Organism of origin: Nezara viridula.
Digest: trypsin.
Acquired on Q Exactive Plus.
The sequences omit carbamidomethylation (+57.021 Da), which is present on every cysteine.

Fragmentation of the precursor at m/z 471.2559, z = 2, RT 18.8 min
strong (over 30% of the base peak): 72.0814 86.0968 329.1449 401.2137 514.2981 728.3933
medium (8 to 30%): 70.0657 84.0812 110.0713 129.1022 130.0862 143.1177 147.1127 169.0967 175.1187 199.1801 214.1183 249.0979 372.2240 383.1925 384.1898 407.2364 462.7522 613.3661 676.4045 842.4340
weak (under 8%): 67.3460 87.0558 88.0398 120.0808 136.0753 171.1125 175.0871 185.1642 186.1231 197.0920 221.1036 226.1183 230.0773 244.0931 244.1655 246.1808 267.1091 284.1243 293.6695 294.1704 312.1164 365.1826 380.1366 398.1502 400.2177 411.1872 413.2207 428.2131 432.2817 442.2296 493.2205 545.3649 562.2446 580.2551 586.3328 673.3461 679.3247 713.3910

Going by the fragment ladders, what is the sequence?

Given a precursor m/z of 471.2559 and a charge of 2+, the neutral mass equals 940.497 Da.

y-ion ladder, read starting at the C-terminus, from H2O plus a proton (19.018):
y1 175.1187: +156.1009 = R
y3 401.2137: +226.0950 = possibly E + P
y4 514.2981: +113.0844 = L/I
y5 613.3661: +99.0680 = V
y6 728.3933: +115.0272 = D
y7 842.4340: +114.0407 = N
Subtracting the last y ion from MH+: 99.07 = V

b ions: N-terminus first, starting mass one proton (1.007):
b2 214.1183: +213.1110 = possibly G + R, or N + V
b3 329.1449: +115.0266 = D
b4 428.2131: +99.0682 = V

The steps fix VNDVL<226.0950>R, where a mass stands for residues that they leave open. Any L could be I.

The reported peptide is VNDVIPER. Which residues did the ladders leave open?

226.0950 = PE (calculated 226.095)
Its calculated mass is 940.498 Da, and the precursor gives 940.497.

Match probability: 99%
Assigned peaks:
* 70.0657 = P immonium
* 72.0814 = V immonium
* 86.0968 = L/I immonium
* 87.0558 = N immonium
* 88.0398 = D immonium
* 175.1187 = y1
* 186.1231 = a2
* 197.0920 = b2-17
* 214.1183 = b2
* 230.0773 = internal ND
* 312.1164 = b3-17
* 329.1449 = b3
* 384.1898 = y3-17
* 400.2177 = a4
* 401.2137 = y3
* 411.1872 = b4-17
* 428.2131 = b4
* 442.2296 = internal NDVI
* 514.2981 = y4
* 613.3661 = y5
* 728.3933 = y6
* 842.4340 = y7